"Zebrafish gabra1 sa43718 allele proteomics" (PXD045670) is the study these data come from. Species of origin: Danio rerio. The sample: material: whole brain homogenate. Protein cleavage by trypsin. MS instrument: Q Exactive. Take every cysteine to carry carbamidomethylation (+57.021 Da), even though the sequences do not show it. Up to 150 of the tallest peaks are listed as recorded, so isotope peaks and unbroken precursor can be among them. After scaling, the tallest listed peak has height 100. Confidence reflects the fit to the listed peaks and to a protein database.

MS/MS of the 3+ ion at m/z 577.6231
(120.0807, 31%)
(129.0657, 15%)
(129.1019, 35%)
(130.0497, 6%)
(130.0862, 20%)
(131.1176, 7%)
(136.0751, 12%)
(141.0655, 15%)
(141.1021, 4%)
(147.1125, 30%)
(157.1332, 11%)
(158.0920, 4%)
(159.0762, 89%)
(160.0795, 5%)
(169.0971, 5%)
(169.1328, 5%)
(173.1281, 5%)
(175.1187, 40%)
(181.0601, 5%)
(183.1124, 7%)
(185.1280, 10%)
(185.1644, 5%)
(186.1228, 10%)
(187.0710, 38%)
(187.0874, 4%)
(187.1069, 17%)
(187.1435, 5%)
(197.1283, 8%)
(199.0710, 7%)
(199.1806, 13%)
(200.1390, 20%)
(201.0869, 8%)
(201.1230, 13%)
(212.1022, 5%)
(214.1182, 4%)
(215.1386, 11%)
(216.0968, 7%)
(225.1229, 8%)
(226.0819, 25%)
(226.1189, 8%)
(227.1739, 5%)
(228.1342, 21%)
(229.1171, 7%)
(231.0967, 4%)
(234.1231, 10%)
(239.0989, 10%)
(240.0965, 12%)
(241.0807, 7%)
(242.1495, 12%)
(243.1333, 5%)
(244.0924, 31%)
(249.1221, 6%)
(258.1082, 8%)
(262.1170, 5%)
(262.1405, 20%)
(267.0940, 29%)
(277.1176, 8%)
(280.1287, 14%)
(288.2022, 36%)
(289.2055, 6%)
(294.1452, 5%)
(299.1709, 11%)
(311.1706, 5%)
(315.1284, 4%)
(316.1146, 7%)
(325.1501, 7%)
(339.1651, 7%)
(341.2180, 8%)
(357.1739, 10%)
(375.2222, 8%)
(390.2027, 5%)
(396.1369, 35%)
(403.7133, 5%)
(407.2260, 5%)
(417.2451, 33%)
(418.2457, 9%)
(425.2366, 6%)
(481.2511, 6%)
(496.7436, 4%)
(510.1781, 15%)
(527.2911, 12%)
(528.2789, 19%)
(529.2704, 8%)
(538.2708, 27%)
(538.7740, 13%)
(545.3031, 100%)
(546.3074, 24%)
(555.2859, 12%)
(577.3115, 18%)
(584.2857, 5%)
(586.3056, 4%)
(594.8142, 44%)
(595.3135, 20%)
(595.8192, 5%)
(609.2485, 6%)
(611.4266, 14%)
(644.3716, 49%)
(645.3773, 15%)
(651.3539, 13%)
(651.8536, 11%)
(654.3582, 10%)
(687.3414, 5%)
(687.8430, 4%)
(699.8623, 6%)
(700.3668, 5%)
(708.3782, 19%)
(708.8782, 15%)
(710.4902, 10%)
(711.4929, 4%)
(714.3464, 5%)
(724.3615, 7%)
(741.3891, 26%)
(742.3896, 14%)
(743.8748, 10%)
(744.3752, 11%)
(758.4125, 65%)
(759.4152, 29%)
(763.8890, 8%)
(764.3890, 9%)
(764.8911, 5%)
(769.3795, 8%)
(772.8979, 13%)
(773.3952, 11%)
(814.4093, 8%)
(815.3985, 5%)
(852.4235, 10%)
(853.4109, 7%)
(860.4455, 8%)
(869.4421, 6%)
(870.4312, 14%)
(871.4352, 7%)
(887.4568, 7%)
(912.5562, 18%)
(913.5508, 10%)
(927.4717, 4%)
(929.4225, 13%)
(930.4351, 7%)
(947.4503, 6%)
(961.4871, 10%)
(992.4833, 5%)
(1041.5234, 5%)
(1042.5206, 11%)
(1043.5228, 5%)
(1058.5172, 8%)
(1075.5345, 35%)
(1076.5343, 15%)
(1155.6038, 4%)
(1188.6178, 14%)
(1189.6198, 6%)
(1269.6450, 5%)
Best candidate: DAENLINTAREELDK
Match confidence: very high
Not ruled out: none
PTMs: none | Elemental formula: C71H119N21O29 | Calculated monoisotopic mass: 1729.8483 Da | Bonds covered: 10 of 14 | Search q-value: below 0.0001 | Organism: Danio rerio | Order taken from the database: D1-A2, A9-E12
Identified fragments:
129.1019: y1-H2O
130.0862: y1-NH3
147.1125: y1
159.0762: a2
160.0795: a2+i
187.0710: b2
262.1405: y2
315.1284: AEN internal
316.1146: b3
339.1651: ENL-H2O internal
341.2180: NLI internal
357.1739: ENL internal
375.2222: y3
481.2511: y8²⁺
528.2789: REEL internal
529.2704: y9-H2O²⁺
538.2708: y9²⁺
538.7740: y9²⁺+i
586.3056: y10-NH3²⁺
594.8142: y10²⁺
595.3135: y10²⁺+i
595.8192: y10²⁺+2i
651.3539: y11²⁺
651.8536: y11²⁺+i
699.8623: y12-NH3²⁺
700.3668: y12-NH3²⁺+i
708.3782: y12²⁺
708.8782: y12²⁺+i
763.8890: y13-H2O²⁺
764.3890: y13-NH3²⁺
764.8911: y13-NH3²⁺+i
772.8979: y13²⁺
773.3952: y13²⁺+i
853.4109: b8-H2O
860.4455: y7
961.4871: y8
1058.5172: y9-NH3
1075.5345: y9
1076.5343: y9+i
1188.6178: y10
1189.6198: y10+i